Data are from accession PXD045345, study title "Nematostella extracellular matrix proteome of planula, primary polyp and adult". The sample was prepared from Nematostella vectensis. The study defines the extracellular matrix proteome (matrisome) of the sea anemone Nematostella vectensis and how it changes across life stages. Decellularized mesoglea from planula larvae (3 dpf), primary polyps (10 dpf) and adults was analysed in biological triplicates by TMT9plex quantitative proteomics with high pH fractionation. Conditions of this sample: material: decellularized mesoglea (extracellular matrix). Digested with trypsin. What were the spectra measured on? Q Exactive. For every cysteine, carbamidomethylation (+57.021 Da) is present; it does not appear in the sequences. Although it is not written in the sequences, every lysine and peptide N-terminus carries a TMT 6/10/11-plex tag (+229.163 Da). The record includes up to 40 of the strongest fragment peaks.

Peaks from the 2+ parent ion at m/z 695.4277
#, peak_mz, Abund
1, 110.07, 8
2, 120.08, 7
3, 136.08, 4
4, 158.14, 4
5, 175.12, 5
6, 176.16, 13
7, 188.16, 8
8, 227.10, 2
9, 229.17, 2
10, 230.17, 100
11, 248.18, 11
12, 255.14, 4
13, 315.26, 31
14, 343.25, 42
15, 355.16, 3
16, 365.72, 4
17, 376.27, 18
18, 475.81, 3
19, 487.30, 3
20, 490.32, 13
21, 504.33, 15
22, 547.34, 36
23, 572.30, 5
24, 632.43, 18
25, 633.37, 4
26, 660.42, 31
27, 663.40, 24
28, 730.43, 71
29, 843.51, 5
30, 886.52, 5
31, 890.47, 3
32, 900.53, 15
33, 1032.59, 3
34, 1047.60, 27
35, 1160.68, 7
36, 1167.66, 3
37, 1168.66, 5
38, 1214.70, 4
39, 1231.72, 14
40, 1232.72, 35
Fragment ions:
120.08 → imm F
227.10 → int PE
230.17 → intact tag
315.26 → a1
343.25 → b1
355.16 → int PEQ
365.72 → y4^2+
376.27 → y1
487.30 → y2-NH3
490.32 → b2
504.33 → y2
547.34 → b3
632.43 → a4
633.37 → y3
660.42 → b4
730.43 → y4
843.51 → y5
886.52 → b6
900.53 → y6
1047.60 → y7
Peptide call: IFGLPEQK (0.99)
Modifications: only the fixed ones
Molecular formula: C60[13C]8H110N12[15N]2O16
Precursor error: -1.8 ppm
Share of listed intensity explained: 73%
Bonds covered: 7 of 7
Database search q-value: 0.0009
Stretches of unproven order: none